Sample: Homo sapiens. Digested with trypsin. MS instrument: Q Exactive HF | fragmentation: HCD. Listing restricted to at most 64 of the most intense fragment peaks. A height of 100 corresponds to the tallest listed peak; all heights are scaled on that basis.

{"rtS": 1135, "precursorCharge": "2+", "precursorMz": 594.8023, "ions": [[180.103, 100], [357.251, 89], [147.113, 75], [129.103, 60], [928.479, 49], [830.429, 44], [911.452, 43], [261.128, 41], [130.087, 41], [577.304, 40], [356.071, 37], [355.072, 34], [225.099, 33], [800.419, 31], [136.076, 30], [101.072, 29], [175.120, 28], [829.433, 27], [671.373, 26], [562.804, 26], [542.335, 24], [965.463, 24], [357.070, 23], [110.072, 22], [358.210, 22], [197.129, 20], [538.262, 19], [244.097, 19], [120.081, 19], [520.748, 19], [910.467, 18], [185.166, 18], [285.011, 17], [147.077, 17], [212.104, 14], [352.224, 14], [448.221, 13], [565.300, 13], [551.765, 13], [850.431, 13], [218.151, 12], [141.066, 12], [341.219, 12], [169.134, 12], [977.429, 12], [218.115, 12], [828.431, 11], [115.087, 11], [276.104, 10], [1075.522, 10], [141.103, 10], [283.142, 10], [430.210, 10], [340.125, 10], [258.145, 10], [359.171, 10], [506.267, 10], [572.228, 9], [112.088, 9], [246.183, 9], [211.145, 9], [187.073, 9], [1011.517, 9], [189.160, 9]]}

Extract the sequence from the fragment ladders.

Neutral mass 1187.590 Da (precursor m/z 594.8023, 2+).

y series, read from the C-terminus, beginning at water plus a proton (19.018):
y1 147.113: +128.095 = K
y3 357.251: +210.138 = a gap that could be L/I + P
y5 542.335: +185.084 = a gap that could be A + N, or G + Q
y6 671.373: +129.038 = E
y7 800.419: +129.046 = E
y8 928.479: +128.060 = Q
y9 1075.522: +147.043 = M(+15.99)
Subtracting the last y ion from MH+: 113.08 = L/I

From these steps alone: LM[Oxidation]QEE[185.084 Da][210.138 Da]K. L is written for L/I.

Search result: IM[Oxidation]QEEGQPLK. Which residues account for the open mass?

185.084 = GQ (calculated 185.080)
210.138 = PL (calculated 210.137)
Whole peptide: calculated 1187.586 Da, measured 1187.590.

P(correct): 0.99
Fragment matches: imm. Q at 101.072, y1-H2O+ at 129.103, y1-NH3+ at 130.087, y1+ at 147.113, b2-CH4SO+ at 197.129, b2+ at 261.128, internal GQP at 283.142, y3+ at 357.251, y9++ at 538.262, y5+ at 542.335, p-CH4SO++ at 562.804, y6+ at 671.373, y7+ at 800.419, y8-H2O+ at 910.467, y8-NH3+ at 911.452, y8+ at 928.479, y9-CH4SO+ at 1011.517, y9+ at 1075.522